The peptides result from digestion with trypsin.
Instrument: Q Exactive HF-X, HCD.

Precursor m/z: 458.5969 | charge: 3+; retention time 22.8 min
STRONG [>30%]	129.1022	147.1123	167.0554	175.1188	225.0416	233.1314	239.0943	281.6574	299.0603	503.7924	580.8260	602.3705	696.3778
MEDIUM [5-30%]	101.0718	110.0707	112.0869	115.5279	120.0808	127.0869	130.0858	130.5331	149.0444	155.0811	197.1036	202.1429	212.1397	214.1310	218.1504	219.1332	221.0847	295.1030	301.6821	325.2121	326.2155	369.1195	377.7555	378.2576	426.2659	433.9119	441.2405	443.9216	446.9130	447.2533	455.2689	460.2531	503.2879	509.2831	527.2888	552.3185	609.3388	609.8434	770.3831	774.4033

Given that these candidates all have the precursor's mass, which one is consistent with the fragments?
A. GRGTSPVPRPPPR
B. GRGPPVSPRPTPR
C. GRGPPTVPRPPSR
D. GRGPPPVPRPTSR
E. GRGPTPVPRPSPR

GRGPPPVPRPTSR, choice D. Matched b and y ions per candidate: 5 for A, 7 for B, 7 for C, 9 for D and 5 for E.

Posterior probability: 0.99
Labelled peaks: b5++ (233.13), b6++ (281.66), y11++ (580.83), y6-NH3+ (696.38), y1+ (175.12), y9++ (503.79), b2-NH3+ (197.10), y4+ (460.25), y10++ (552.32), y8++ (455.27), imm(R-NH3) (112.09), b2+ (214.13)